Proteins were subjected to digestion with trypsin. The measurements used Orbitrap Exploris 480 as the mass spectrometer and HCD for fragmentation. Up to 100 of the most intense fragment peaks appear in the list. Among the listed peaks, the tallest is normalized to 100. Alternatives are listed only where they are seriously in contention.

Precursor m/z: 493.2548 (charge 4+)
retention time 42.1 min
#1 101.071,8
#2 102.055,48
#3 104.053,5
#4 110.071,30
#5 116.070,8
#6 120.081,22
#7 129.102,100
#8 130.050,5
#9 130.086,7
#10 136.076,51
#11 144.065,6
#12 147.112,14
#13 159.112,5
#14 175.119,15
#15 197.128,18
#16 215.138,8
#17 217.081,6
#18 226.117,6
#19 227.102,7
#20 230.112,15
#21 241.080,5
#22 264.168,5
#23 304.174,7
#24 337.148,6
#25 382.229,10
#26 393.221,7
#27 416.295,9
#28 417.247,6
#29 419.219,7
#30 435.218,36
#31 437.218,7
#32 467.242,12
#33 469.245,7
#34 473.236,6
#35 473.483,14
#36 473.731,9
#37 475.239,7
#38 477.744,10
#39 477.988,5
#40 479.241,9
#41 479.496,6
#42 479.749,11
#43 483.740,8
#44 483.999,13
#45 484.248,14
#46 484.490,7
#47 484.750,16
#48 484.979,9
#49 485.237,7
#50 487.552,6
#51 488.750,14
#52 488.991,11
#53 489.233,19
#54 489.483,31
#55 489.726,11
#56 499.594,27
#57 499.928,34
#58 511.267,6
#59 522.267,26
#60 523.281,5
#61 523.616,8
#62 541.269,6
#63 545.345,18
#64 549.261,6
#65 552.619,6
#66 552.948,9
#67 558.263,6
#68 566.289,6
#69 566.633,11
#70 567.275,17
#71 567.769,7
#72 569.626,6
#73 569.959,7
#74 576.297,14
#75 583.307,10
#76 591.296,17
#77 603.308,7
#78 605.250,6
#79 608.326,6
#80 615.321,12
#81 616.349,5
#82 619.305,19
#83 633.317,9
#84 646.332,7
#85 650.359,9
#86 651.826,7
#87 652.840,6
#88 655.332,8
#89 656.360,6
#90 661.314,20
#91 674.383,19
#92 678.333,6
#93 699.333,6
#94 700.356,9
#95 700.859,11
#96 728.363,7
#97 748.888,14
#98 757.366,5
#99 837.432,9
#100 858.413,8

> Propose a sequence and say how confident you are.
1. RFMPEKGSAEYEELRK - good, 90%

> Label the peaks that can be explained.
102.055 -> imm. E; 104.053 -> imm. M; 120.081 -> imm. F; 129.102 -> y1-H2O; 130.086 -> y1-NH3; 136.076 -> imm. Y; 147.112 -> y1; 264.168 -> y4-H2O++; 304.174 -> b2; 416.295 -> y3; 419.219 -> y6++; 435.218 -> b3; 467.242 -> b8++; 475.239 -> y7-NH3++; 483.740 -> y7++; 488.750 -> precursor-H2O++++; 488.991 -> precursor-NH3++++; 545.345 -> y4; 558.263 -> b10-H2O++; 567.275 -> b10++; 591.296 -> y10++; 633.317 -> a5; 646.332 -> y11-H2O++; 655.332 -> y11++; 656.360 -> y5-H2O; 661.314 -> b5; 674.383 -> y5; 837.432 -> y6

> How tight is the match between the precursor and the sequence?
Taking 493.2505 as the calculated m/z, the error equals +8.8 ppm.

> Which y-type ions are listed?
y1, y3, y4, y5, y6, y7, y10 and y11.

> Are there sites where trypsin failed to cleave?
3 skipped, after R1, K6 and R15.